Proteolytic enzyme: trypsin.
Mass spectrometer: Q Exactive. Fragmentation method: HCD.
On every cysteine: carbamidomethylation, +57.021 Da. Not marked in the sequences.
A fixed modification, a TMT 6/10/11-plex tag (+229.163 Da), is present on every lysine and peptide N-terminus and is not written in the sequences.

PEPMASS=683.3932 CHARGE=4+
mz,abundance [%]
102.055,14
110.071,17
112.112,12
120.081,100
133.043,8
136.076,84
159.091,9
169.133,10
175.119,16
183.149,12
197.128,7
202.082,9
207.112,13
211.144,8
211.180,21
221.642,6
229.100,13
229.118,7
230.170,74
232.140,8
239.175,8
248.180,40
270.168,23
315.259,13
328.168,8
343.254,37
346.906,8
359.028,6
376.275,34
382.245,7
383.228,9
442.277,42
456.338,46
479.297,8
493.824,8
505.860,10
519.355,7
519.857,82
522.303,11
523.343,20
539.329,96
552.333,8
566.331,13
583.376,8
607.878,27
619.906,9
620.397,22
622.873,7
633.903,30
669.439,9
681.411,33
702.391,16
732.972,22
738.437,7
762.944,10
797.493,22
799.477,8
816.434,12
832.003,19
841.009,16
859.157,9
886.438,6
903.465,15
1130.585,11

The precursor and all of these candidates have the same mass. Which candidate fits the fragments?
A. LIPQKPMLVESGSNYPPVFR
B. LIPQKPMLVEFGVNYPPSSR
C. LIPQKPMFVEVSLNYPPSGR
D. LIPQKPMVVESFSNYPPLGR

LIPQKPMVVESFSNYPPLGR, listed as D. Ion types: b and y; matched: 5 for A, 5 for B, 7 for C and 16 for D.

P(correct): 99%
Annotation:
mz,ion
102.055,imm(E)
120.081,imm(F)
136.076,imm(Y)
175.119,y1
183.149,int IP-CO
202.082,int SN
211.144,int IP
221.642,y4 2+
229.100,int PM
229.118,int VE
230.170,intact tag
232.140,y2
270.168,y5 2+
315.259,a1
328.168,int PMV
343.254,b1
442.277,y4
456.338,b2
519.857,b5 2+
522.303,y5-NH3
539.329,y5
583.376,int PQK
633.903,b7 2+
702.391,y6
732.972,b9 2+
797.493,b10 2+
816.434,y7
832.003,b11-H2O 2+
841.009,b11 2+
886.438,y8-NH3
903.465,y8